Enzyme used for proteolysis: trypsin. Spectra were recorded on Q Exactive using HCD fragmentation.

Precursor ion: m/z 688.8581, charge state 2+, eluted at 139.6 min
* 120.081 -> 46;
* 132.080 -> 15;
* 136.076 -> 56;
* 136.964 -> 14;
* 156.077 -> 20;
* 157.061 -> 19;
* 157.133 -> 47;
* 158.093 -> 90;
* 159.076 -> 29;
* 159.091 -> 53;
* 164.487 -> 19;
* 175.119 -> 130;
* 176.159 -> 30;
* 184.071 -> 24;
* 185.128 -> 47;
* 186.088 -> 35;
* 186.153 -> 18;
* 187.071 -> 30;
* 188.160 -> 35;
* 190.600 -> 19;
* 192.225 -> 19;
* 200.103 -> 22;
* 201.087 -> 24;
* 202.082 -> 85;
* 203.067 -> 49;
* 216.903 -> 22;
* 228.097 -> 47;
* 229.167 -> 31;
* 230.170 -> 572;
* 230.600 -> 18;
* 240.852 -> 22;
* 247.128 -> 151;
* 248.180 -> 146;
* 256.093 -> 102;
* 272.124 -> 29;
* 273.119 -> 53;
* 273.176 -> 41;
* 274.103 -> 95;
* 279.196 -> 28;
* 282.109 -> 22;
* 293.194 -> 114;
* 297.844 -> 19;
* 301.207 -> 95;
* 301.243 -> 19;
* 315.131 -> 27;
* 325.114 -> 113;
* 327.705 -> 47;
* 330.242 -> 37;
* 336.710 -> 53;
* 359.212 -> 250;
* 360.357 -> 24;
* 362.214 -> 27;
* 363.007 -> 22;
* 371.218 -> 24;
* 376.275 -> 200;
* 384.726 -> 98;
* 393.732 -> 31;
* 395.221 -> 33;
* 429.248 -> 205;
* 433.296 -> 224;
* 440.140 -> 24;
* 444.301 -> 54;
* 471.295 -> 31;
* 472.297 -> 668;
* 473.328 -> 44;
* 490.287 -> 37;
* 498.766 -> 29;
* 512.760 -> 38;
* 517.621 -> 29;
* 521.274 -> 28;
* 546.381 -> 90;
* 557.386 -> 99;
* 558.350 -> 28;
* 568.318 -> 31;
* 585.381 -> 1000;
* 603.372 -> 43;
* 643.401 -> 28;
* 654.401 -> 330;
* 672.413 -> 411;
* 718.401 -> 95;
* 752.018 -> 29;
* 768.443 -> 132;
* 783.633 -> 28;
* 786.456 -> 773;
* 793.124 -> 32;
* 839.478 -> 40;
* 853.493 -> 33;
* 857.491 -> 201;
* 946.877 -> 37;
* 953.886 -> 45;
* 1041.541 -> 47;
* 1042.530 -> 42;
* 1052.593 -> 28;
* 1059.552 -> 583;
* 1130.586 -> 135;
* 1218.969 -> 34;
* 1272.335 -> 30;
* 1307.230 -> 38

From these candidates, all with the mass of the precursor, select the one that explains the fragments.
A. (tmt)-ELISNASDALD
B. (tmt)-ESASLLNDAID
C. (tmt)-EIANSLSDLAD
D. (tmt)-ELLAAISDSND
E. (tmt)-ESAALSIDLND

Answer: A
How many b and y ions does each candidate match? 9 for A, 4 for B, 4 for C, 3 for D and 1 for E.

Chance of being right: 0.99
Peak assignments: 157.133 [int(AL-CO)]; 158.093 [int(NA-CO)]; 159.076 [int(AS)]; 184.071 [int(SN-H2O)]; 185.128 [int(AL)]; 186.088 [int(NA)]; 187.071 [int(DA)]; 202.082 [int(SN)]; 203.067 [int(SD)]; 230.170 [intact tag]; 247.128 [y2]; 256.093 [int(ASD-H2O)]; 273.119 [int(SNA)]; 274.103 [int(ASD)]; 359.212 [b1]; 444.301 [a2]; 472.297 [b2]; 557.386 [a3]; 585.381 [b3]; 654.401 [b4-H2O]; 672.413 [b4]; 768.443 [b5-H2O]; 786.456 [b5]; 839.478 [b6-H2O]; 857.491 [b6]; 1041.541 [b8-H2O]; 1042.530 [b8-NH3]; 1059.552 [b8]; 1130.586 [b9]